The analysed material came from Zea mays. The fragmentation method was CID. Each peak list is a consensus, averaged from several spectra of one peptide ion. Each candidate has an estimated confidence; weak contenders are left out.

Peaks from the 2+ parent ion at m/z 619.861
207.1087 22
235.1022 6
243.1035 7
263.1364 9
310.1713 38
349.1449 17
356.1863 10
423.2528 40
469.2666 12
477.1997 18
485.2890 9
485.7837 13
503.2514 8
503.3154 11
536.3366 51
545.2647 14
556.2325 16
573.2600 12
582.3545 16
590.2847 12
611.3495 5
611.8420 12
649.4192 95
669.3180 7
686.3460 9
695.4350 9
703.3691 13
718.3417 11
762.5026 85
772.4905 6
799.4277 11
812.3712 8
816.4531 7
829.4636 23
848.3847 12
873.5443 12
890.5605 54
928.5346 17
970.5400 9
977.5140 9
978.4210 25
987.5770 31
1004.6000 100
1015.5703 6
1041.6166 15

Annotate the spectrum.
310.17 [y_2], 423.25 [y_3], 536.34 [y_4], 649.42 [y_5], 762.50 [y_6], 890.56 [y_7], 1004.60 [y_8], 235.10 [b_2], 349.14 [b_3], 477.20 [b_4], 590.28 [b_5], 703.37 [b_6], 816.45 [b_7], 873.54 [y_7-NH3], 987.58 [y_8-NH3], 573.26 [b_5-NH3], 686.35 [b_6-NH3], 799.43 [b_7-NH3], 207.11 [a_2], 243.10 [internal-NQ], 356.19 [internal-NQL], 469.27 [internal-NQLL], 503.25 [internal-FNQL], 503.32 [internal-LLLY]

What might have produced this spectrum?
#1 SFNQLLLLYK, very high

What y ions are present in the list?
y2, y3, y4, y5, y6, y7 and y8.